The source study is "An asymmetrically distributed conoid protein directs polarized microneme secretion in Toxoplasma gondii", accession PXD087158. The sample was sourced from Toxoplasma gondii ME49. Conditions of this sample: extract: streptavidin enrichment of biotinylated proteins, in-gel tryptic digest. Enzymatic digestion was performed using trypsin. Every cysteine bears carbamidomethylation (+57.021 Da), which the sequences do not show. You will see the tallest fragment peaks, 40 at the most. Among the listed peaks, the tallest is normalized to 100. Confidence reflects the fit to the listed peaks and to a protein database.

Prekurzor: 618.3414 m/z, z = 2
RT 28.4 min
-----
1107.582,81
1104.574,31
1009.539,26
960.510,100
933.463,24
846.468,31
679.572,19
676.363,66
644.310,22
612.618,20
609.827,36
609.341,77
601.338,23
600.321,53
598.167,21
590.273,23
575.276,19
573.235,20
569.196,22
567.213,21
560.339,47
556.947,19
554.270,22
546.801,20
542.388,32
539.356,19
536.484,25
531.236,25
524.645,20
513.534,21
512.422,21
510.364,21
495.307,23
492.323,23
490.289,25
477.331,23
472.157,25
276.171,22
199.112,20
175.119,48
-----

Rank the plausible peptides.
{"KFNGITLSAER": "99%"}

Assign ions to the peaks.
y1: 175.119
b2: 276.171
p-H2O(2+): 609.341
p-NH3(2+): 609.827
y6: 676.363
y8: 846.468
y9: 960.510
y10: 1107.582

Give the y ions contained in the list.
y1, y6, y8, y9 and y10.

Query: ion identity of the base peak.
m/z: 960.510 | Ion: y9 | Description: the last 9 residues (NGITLSAER), charge 1+

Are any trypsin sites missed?
1: after K1.